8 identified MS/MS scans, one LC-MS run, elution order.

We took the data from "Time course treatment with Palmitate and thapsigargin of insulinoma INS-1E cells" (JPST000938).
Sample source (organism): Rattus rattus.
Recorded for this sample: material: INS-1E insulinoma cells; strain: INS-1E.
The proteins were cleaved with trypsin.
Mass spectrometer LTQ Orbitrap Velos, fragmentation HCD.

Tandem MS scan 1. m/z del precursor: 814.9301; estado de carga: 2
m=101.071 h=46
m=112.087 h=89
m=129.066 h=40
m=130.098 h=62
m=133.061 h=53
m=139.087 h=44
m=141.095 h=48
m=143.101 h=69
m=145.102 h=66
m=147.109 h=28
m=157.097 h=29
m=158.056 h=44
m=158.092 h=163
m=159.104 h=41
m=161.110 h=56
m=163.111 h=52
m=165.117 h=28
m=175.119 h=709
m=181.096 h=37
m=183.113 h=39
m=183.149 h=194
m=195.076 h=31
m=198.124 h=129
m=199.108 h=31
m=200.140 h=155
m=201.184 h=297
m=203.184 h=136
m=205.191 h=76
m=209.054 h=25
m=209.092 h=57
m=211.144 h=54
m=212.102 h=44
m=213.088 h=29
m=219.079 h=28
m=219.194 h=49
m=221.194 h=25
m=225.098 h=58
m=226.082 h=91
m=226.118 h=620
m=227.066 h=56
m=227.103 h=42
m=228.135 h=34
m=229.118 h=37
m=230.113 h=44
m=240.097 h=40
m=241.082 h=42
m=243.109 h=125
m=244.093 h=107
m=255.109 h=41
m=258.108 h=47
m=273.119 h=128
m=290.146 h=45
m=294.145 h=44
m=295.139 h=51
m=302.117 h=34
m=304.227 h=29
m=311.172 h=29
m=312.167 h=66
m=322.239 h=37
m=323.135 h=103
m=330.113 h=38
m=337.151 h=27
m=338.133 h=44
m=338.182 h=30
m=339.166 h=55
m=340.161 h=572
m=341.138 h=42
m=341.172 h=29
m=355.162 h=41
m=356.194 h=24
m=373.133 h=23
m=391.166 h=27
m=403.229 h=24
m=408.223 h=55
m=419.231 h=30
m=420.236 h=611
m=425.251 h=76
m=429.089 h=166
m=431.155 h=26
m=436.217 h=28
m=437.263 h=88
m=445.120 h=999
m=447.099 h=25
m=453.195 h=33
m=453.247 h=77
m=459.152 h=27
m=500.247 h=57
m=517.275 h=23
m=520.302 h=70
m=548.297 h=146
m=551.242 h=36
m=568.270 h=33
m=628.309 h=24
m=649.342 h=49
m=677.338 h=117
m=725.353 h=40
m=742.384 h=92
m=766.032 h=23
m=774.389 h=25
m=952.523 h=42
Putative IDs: {"(+304.21)-DQEPIPQNIDR": 0.99}
Modifications: an iTRAQ 8-plex tag on the N-terminus
Molecular formula: C62[13C]7H113N20[15N]O24
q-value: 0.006
From protein: Microtubule-actin cross-linking factor 1 (Macf1, D3ZHV2)
Peak labels:
immonium Q	101.071
immonium R-NH3	112.087
y1-NH3	158.092
y1	175.119
y2-NH3	273.119
y2	290.146
QEP-H2O internal	337.151
PQN internal	340.161
QEP internal	355.162
QNI internal	356.194
y3	403.229
y7-H2O++	419.231
b1	420.236
IPQN internal	453.247
y4-NH3	500.247
y4	517.275
a2	520.302
b2	548.297
PQNID internal	568.270
y5-NH3	628.309
a3	649.342
b3	677.338
y6-NH3	725.353
y6	742.384
b4	774.389
y8	952.523

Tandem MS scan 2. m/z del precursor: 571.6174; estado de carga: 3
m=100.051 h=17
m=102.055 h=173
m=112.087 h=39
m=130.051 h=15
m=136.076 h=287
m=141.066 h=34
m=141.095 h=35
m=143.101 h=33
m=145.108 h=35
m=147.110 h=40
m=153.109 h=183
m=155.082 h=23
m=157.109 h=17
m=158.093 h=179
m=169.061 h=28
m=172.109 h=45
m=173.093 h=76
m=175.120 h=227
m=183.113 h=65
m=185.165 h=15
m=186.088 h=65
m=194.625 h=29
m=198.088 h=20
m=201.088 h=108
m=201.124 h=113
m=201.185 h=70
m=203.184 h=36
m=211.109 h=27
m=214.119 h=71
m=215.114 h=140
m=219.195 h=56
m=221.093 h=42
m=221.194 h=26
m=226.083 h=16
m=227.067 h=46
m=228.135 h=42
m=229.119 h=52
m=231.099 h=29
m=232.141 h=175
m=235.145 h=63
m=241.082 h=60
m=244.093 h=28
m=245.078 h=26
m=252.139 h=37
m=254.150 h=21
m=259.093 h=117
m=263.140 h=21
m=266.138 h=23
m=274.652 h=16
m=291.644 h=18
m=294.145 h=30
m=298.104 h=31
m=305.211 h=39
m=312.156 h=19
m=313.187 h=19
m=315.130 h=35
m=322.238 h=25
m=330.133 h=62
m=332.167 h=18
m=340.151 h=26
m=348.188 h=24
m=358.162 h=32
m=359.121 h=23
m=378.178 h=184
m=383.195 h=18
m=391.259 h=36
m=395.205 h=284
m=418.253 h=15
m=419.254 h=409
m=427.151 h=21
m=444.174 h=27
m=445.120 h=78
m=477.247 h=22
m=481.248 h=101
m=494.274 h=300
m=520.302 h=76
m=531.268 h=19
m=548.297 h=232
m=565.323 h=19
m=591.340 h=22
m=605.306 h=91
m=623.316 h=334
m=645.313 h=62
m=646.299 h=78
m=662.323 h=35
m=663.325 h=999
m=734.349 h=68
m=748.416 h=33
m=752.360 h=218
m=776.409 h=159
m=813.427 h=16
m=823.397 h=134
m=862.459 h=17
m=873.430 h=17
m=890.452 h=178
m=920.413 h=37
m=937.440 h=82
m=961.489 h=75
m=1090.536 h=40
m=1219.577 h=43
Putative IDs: {"(+304.21)-NEDLNAEEVYGR": 0.99}
Modifications: an iTRAQ 8-plex tag on the N-terminus
Molecular formula: C65[13C]7H113N20[15N]O27
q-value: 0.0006
From protein: Lanosterol 14-alpha demethylase (Cyp51a1, Q64654)
Peak labels:
immonium E	102.055
immonium R-NH3	112.087
immonium Y	136.076
y1-H2O	157.109
y1-NH3	158.093
AE-CO internal	173.093
y1	175.120
NA internal	186.088
AE internal	201.088
DL-CO internal	201.124
y2-NH3	215.114
YG internal	221.093
ED-H2O internal	227.067
LN internal	228.135
DL internal	229.119
EE-CO internal	231.099
y2	232.141
VY-CO internal	235.145
EE-H2O internal	241.082
ED internal	245.078
EE internal	259.093
VY internal	263.140
tag ion	305.211
NAE internal	315.130
AEE internal	330.133
EDL-H2O internal	340.151
EDL internal	358.162
y3-NH3	378.178
a1	391.259
y3	395.205
b1	419.254
NAEE internal	444.174
y4-NH3	477.247
y4	494.274
a2	520.302
b2-NH3	531.268
b2	548.297
y5-H2O	605.306
y5	623.316
b3-H2O	645.313
b3-NH3	646.299
b3	663.325
y6-H2O	734.349
a4	748.416
y6	752.360
b4	776.409
y7	823.397
a5	862.459
b5-NH3	873.430
b5	890.452
y8-NH3	920.413
y8	937.440
b6	961.489
b7	1090.536
b8	1219.577

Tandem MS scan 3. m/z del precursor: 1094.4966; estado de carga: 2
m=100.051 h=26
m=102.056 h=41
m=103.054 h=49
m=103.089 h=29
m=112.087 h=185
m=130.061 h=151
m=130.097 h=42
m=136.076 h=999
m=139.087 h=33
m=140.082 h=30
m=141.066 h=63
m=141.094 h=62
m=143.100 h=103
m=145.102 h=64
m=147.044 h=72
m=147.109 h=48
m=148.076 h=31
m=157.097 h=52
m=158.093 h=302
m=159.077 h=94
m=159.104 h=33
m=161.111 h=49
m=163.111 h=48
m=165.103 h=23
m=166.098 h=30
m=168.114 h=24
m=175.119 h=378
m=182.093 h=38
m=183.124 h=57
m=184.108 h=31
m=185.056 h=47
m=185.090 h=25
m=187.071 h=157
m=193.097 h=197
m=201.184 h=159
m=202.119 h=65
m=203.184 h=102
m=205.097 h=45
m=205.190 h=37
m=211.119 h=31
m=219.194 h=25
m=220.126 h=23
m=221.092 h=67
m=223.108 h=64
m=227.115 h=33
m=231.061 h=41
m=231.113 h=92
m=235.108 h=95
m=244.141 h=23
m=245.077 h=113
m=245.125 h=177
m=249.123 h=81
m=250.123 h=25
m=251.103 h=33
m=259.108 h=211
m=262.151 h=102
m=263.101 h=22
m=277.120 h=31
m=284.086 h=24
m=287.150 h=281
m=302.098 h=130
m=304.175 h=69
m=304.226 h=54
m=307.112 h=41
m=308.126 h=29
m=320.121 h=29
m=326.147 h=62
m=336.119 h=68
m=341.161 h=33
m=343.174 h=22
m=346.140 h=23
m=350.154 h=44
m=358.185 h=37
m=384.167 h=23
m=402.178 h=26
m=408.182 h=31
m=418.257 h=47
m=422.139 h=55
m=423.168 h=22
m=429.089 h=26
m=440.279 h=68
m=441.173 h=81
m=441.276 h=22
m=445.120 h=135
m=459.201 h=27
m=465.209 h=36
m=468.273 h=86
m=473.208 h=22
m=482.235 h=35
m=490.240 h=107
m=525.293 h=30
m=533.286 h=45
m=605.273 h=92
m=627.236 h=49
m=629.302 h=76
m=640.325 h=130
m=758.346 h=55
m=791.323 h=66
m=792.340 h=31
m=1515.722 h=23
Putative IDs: {"(+304.21)-YGDFRADDADEFGYSR": 0.99}
Modifications: an iTRAQ 8-plex tag on the N-terminus
Molecular formula: C89[13C]7H134N25[15N]O33
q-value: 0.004
From protein: Staphylococcal nuclease domain-containing protein 1 (Snd1, Q66X93)
Peak labels:
immonium E	102.056
immonium R-NH3	112.087
immonium Y	136.076
y1-NH3	158.093
y1	175.119
y2-H2O	244.141
y2-NH3	245.125
y2	262.151
ADD internal	302.098
GYS internal	308.126
GDF internal	320.121
RAD internal	343.174
y3-NH3	408.182
a1	440.279
a1 13C	441.276
y4-NH3	465.209
b1	468.273
y4	482.235
DFRA internal	490.240
b2	525.293
y5	629.302
b3	640.325
y6	758.346

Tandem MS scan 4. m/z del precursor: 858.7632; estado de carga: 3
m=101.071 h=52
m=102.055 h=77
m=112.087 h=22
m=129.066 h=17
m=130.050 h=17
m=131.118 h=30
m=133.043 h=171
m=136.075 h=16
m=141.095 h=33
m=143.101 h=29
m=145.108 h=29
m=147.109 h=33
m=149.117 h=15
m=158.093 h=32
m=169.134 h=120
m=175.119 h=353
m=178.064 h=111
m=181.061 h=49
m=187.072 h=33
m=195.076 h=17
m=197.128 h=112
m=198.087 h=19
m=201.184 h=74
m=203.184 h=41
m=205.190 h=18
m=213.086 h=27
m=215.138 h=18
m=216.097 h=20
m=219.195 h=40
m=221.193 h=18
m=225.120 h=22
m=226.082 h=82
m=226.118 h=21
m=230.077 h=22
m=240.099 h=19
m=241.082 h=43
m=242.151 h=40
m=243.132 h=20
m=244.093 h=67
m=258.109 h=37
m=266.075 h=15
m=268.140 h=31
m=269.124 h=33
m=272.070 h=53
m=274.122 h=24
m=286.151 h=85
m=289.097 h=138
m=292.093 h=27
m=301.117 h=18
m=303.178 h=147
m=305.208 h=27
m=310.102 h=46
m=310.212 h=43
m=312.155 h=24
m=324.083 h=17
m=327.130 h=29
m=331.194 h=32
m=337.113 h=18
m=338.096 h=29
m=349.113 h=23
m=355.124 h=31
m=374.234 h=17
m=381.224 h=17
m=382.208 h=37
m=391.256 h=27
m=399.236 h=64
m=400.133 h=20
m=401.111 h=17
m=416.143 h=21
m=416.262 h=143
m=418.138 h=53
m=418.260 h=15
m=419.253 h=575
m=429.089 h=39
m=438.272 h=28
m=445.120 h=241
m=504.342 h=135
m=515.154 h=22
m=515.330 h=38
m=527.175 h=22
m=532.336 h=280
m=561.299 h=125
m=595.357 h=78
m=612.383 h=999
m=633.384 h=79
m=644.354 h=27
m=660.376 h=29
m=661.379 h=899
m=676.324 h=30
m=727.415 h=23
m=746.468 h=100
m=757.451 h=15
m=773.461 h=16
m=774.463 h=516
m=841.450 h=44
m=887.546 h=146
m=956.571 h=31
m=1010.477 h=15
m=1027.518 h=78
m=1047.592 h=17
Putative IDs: {"(+304.21)-NIELIC(+57.02)QENEGENDPVLQR": 0.99}
Modifications: an iTRAQ 8-plex tag on the N-terminus and carbamidomethylation on C6
Molecular formula: C100[13C]7H176N31[15N]O39S
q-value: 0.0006
From protein: Microtubule-associated protein RP/EB family member 1 (Mapre1, Q66HR2)
Peak labels:
immonium Q	101.071
immonium E	102.055
immonium R-NH3	112.087
immonium C(cam)	133.043
y1-NH3	158.093
PV-CO internal	169.134
y1	175.119
EG internal	187.072
PV internal	197.128
DP internal	213.086
IE-CO internal	215.138
EN-CO internal	216.097
IE-H2O internal	225.120
EN-H2O internal	226.082
ND internal	230.077
QE-H2O internal	240.099
LQ internal	242.151
IE internal	243.132
EN internal	244.093
QE internal	258.109
IC(+57.02) internal	274.122
y2-NH3	286.151
C(+57.02)Q internal	289.097
NEG internal	301.117
y2	303.178
tag ion	305.208
PVL internal	310.212
DPV internal	312.155
NDP internal	327.130
a1	391.256
y3-NH3	399.236
C(+57.02)QE-H2O internal	400.133
GEND internal	416.143
y3	416.262
C(+57.02)QE internal	418.138
b1	419.253
PVLQ internal	438.272
a2	504.342
y4	515.330
b2	532.336
y5-NH3	595.357
y5	612.383
a3	633.384
b3-NH3	644.354
b3	661.379
y6	727.415
a4	746.468
b4-NH3	757.451
b4	774.463
y7	841.450
b5	887.546
y9-NH3	1010.477
y9	1027.518
b6	1047.592

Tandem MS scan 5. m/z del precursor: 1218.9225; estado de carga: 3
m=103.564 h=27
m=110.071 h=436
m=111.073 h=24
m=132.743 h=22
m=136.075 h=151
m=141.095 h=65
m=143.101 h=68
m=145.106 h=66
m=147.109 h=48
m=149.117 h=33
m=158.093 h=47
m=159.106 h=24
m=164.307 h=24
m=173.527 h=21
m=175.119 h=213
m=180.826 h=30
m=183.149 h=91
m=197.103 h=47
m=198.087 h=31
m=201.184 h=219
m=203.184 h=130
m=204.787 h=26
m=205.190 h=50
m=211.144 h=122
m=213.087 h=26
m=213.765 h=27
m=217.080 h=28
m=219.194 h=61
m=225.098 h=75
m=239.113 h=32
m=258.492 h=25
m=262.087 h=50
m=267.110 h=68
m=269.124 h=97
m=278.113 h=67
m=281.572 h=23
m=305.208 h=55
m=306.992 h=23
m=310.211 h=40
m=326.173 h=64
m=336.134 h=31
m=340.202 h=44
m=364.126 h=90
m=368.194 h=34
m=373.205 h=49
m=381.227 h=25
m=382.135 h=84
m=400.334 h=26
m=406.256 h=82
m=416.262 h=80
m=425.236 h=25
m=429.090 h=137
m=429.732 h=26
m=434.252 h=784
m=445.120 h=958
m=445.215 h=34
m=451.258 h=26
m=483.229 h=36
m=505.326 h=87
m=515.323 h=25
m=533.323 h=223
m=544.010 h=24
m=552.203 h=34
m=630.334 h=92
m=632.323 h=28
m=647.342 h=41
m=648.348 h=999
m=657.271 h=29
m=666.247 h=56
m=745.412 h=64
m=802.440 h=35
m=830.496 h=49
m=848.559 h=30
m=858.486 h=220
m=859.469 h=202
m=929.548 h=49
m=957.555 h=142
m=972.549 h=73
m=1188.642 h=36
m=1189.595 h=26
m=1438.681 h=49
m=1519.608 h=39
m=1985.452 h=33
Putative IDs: {"(+304.21)-EVDPLVYNM(+15.99)SHEDPGNVSYSEIGGLSEQIR": 0.98}
Modifications: an iTRAQ 8-plex tag on the N-terminus and oxidation on M9
Molecular formula: C150[13C]7H244N41[15N]O56S
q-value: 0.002
From protein: 26S proteasome regulatory subunit 10B (Psmc6, A6KDZ6)
Peak labels:
immonium H	110.071
immonium H 13C	111.073
immonium Y	136.075
y1-NH3	158.093
y1	175.119
PL-CO internal	183.149
SH-CO internal	197.103
PL internal	211.144
DP internal	213.087
SE internal	217.080
SH internal	225.098
HE-CO internal	239.113
NM(+15.99) internal	262.087
HE internal	267.110
PGN internal	269.124
YN internal	278.113
tag ion	305.208
PLV internal	310.211
DPL internal	326.173
HED-H2O internal	364.126
PGNV internal	368.194
y6++	373.205
HED internal	382.135
a1	406.256
y3	416.262
VDPL internal	425.236
b1	434.252
a2	505.326
b2-H2O	515.323
b2	533.323
b3-H2O	630.334
y5	632.323
b3	648.348
b4	745.412
y7	802.440
a5	830.496
b5	858.486
y8	859.469
a6	929.548
b6	957.555
y9	972.549
y11	1188.642

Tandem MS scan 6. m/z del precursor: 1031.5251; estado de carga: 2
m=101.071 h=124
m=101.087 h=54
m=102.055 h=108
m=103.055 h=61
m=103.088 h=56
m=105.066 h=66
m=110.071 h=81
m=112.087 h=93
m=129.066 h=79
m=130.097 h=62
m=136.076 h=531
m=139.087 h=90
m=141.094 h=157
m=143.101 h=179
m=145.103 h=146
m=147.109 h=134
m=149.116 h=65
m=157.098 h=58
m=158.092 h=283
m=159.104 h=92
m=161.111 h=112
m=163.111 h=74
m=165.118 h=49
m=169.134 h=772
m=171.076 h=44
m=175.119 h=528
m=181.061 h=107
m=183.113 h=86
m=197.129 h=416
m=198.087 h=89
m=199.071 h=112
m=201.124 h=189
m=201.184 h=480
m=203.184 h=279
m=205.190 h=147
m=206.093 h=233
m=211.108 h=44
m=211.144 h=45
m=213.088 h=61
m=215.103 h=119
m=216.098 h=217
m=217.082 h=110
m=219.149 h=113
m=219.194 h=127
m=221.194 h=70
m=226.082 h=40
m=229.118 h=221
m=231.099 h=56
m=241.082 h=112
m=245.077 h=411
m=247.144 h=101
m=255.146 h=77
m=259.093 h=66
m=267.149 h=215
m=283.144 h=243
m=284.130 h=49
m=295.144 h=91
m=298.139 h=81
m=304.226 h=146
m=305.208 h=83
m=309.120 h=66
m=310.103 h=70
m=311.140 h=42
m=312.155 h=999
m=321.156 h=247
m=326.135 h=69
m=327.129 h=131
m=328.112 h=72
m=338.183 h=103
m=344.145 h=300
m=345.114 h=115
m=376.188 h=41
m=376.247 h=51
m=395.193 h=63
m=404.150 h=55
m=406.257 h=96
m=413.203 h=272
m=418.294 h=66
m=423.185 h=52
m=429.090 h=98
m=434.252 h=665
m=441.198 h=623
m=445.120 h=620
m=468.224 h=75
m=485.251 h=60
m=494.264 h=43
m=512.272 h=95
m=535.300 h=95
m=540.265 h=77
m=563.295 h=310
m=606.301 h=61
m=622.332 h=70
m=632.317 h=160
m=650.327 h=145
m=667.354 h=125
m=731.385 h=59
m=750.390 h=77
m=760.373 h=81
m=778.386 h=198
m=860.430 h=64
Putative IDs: {"(+304.21)-EESQIPVDEVFFYR": 0.99}
Modifications: an iTRAQ 8-plex tag on the N-terminus
Molecular formula: C88[13C]7H140N21[15N]O29
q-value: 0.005
Peak labels:
immonium Q	101.071
immonium E	102.055
immonium R-NH3	112.087
immonium Y	136.076
y1-NH3	158.092
y1	175.119
tag ion	305.208
PVD internal	312.155
y2-NH3	321.156
VDE-H2O internal	326.135
y2	338.183
VDE internal	344.145
EVF internal	376.188
a1	406.257
b1	434.252
PVDE internal	441.198
y3-NH3	468.224
y3	485.251
a2	535.300
PVDEV internal	540.265
b2	563.295
a3	622.332
y4	632.317
b3	650.327
y5	731.385
a4	750.390
b4-H2O	760.373
b4	778.386
y6	860.430

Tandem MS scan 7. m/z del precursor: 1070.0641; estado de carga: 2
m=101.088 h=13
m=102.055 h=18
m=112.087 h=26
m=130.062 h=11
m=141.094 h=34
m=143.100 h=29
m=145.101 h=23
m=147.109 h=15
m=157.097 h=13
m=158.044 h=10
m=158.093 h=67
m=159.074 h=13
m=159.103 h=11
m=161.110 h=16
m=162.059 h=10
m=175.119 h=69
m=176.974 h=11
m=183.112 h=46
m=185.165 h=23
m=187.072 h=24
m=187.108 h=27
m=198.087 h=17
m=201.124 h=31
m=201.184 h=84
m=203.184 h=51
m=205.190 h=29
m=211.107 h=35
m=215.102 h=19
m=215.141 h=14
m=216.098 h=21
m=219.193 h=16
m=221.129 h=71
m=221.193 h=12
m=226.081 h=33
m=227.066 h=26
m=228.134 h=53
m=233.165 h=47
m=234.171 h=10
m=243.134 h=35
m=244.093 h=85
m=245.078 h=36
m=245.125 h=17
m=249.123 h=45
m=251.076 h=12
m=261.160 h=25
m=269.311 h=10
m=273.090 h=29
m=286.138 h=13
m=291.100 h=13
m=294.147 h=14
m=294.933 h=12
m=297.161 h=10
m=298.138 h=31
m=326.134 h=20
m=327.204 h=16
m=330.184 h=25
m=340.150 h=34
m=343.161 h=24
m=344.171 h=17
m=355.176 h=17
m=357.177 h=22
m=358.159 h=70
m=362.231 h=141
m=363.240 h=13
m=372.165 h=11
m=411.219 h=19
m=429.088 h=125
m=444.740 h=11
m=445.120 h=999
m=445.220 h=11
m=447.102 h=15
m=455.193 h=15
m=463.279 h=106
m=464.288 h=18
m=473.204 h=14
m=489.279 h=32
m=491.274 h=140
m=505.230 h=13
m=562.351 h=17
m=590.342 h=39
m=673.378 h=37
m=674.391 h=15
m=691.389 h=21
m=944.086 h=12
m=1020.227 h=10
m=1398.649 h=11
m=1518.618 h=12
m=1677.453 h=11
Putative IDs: {"(+304.21)-GEVTFLEDVLNEVQSR": 0.90}
Modifications: an iTRAQ 8-plex tag on the N-terminus
Molecular formula: C86[13C]7H151N24[15N]O32
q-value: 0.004
From protein: Probable arginine--tRNA ligase, mitochondrial (Rars2, B0BNA3)
Peak labels:
immonium E	102.055
immonium R-NH3	112.087
y1-NH3	158.093
y1	175.119
y2-NH3	245.125
b1	362.231
b1 13C	363.240
a2	463.279
a2 13C	464.288
y4	489.279
b2	491.274
a3	562.351
b3	590.342
b4-H2O	673.378
b4-H2O 13C	674.391
b4	691.389

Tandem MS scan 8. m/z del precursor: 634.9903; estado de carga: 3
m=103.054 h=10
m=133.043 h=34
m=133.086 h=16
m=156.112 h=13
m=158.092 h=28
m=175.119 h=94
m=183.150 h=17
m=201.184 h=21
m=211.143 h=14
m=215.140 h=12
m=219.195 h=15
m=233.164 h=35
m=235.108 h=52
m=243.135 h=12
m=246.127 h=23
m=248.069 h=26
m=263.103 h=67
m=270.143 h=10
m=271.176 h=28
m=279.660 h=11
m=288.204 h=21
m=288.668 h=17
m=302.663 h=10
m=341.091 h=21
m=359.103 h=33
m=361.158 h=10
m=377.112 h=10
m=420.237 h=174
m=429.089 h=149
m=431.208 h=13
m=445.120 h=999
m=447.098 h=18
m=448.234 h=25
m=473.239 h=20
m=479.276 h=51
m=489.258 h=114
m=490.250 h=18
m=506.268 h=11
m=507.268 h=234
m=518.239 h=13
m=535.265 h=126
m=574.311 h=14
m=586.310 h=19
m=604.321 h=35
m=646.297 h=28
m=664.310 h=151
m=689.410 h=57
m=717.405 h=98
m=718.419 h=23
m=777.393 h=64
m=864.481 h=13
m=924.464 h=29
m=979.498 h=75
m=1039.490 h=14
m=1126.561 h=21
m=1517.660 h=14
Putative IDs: {"(+304.21)-DSPLFDFIESC(+57.02)LR": 0.99}
Modifications: an iTRAQ 8-plex tag on the N-terminus and carbamidomethylation on C11
Molecular formula: C78[13C]7H131N20[15N]O26S
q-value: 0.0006
From protein: Coatomer subunit gamma-1 (Copg1, Q4AEF8)
Peak labels:
immonium C(cam)	133.043
y1-NH3	158.092
y1	175.119
PL-CO internal	183.150
PL internal	211.143
IE-CO internal	215.140
FD-CO internal	235.108
IE internal	243.135
SC(+57.02) internal	248.069
FD internal	263.103
y2-NH3	271.176
y2	288.204
ESC(+57.02)-H2O internal	359.103
SC(+57.02)L internal	361.158
ESC(+57.02) internal	377.112
b1	420.237
y3-NH3	431.208
y3	448.234
PLFD internal	473.239
a2	479.276
b2-H2O	489.258
b2	507.268
y4-NH3	518.239
y4	535.265
b3-H2O	586.310
b3	604.321
y5-H2O	646.297
y5	664.310
a4	689.410
b4	717.405
b4 13C	718.419
y6	777.393
b5	864.481
y7	924.464
b6	979.498
y8	1039.490
b7	1126.561